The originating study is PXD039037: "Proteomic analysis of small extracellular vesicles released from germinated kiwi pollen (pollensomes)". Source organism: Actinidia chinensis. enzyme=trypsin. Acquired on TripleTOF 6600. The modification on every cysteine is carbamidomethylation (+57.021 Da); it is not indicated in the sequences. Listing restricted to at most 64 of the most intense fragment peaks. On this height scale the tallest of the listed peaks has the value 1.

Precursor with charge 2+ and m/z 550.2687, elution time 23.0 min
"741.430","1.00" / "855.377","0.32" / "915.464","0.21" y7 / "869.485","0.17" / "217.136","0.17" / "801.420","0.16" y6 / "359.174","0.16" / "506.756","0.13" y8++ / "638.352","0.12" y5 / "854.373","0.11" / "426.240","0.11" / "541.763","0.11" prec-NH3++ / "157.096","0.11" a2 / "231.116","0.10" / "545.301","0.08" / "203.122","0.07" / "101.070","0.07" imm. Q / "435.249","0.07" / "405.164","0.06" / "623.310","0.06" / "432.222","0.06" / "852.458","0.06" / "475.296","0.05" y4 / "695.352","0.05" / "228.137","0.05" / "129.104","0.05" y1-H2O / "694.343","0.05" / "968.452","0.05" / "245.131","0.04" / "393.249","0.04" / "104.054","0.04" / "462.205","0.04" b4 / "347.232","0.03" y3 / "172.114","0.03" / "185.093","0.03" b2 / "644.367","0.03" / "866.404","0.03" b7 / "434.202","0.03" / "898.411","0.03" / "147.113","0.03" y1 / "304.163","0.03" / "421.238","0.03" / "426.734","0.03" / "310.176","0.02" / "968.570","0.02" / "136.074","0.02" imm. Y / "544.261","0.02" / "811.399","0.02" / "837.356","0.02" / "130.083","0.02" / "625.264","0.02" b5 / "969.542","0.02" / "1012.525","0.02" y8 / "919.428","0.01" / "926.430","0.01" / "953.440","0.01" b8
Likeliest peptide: SPNYYQLSK
Conf.: 0.90
Modified residues: none
Measured neutral mass: 1098.523 Da
Order not fixed by the main ion series: none
Probable second peptide in the scan: MICAPTDYK [z=2] - b2 245.131, y2 310.176, b3 405.164, y5 623.310, y6 694.343, y7 854.373